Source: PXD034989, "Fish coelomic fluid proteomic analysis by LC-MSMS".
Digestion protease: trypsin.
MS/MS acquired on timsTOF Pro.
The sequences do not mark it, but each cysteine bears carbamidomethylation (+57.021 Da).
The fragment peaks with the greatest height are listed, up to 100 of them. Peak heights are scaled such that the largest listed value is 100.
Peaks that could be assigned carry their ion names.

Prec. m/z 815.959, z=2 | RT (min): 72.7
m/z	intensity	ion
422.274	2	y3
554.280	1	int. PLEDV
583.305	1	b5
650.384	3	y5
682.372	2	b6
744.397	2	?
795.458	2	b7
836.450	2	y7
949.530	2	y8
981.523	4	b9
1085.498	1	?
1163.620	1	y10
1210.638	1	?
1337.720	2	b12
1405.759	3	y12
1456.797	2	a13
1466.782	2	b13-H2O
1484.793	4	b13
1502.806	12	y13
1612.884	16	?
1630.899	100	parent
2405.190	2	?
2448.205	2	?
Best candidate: KPLEDVLADLDKFK
Confidence in the match: 99%
Mods: none
Matched intensity: 86%
Neutral mass: 1629.903 Da
Residues whose order the peaks leave open: L3-E4, A8-D9, L10-D11